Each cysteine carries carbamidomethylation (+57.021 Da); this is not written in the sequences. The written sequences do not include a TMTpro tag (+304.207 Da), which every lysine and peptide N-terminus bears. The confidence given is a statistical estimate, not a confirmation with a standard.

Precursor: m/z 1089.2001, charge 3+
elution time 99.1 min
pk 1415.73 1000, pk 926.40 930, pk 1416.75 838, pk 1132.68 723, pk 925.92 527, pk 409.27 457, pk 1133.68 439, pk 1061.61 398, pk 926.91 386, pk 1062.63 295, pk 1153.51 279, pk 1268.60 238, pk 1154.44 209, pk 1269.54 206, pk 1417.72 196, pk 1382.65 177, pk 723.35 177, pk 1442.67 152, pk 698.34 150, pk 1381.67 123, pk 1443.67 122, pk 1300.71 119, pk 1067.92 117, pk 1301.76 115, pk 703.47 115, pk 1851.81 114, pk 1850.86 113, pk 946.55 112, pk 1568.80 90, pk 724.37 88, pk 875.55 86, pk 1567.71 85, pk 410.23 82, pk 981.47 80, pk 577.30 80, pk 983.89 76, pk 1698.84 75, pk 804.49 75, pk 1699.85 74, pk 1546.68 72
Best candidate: LWVTAADAPADPGEWLDAPFDQADPHR, 99%
Calculated monoisotopic mass: 3264.5801 Da; Mass error: -0.5 ppm; Explained intensity: 81%; Source protein: Uncharacterized protein (KY5_1505c, A0A291Q4U5); Protein positions: 161-187; Observed mass: 3264.578 Da; Termini: one end was not made by the enzyme; Order taken from the database: L1-V3, P9-A10, P12-E14, A18-D21, Q22-D24, P25-H26
Assignments:
409.27 y3
723.35 y6
1153.51 y10
1268.60 y11
1381.67 y12
1567.71 y13
1850.86 y16
926.40 y16++
983.89 y17++
1067.92 y19++
703.47 b3
804.49 b4
875.55 b5
946.55 b6
1061.61 b7
1132.68 b8
1300.71 b10
1415.73 b11
1698.84 b14
1546.68 b26++
410.23 y3 M+1
724.37 y6 M+1
1062.63 b7 M+1
1133.68 b8 M+1
1154.44 y10 M+1
1269.54 y11 M+1
1301.76 b10 M+1
1416.75 b11 M+1
1568.80 y13 M+1
1699.85 b14 M+1
1851.81 y16 M+1

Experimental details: Sample organism: Streptomyces formicae. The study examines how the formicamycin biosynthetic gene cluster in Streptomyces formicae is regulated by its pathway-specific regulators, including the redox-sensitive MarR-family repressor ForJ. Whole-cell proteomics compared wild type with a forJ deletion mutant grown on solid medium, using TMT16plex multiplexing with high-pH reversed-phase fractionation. Recorded for this sample: material: whole-cell biomass; medium: SFM agar; time: 5 days growth. The enzyme used for digestion was trypsin. Acquired on Orbitrap Eclipse with CID. Fragment masses are of low resolution, good to about 0.5 m/z.